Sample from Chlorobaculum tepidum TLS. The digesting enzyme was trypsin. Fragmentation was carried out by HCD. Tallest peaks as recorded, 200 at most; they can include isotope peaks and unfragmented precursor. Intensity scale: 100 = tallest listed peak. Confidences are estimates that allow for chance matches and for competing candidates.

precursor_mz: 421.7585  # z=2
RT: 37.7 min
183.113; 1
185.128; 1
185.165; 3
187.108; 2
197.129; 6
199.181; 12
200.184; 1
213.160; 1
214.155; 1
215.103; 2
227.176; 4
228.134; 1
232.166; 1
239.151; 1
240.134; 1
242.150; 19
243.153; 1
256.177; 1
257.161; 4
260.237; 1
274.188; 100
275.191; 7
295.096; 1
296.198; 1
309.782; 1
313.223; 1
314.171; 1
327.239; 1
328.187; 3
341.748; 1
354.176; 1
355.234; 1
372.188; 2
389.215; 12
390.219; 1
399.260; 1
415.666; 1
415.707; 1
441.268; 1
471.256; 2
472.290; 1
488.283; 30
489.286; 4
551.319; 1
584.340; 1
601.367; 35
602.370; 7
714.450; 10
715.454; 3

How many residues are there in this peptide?
Number of residues: 8.

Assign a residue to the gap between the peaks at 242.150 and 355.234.
Difference 113.084, in line with leucine or isoleucine (L/I) (residue mass 113.084).

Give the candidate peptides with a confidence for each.
GALLVDVR (confidence 99%)

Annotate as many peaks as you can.
185.13 -> internal AL | 185.17 -> internal LV-CO | 187.11 -> internal VD-CO | 199.18 -> internal LL-CO | 200.18 -> internal LL-CO 13C | 213.16 -> internal LV | 214.16 -> a3 | 215.10 -> internal VD | 227.18 -> internal LL | 242.15 -> b3 | 243.15 -> b3 13C | 256.18 -> y2-H2O | 257.16 -> y2-NH3 | 274.19 -> y2 | 275.19 -> y2 13C | 314.17 -> internal VDV | 327.24 -> a4 | 328.19 -> internal LVD | 355.23 -> b4 | 372.19 -> y3-NH3 | 389.22 -> y3 | 390.22 -> y3 13C | 441.27 -> internal LLVD | 471.26 -> y4-NH3 | 488.28 -> y4 | 489.29 -> y4 13C | 551.32 -> b6-H2O | 584.34 -> y5-NH3 | 601.37 -> y5 | 602.37 -> y5 13C | 714.45 -> y6 | 715.45 -> y6 13C

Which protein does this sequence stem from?
Rhodanese domain-containing protein (CT0514, Q8KF18), residues 51 to 58.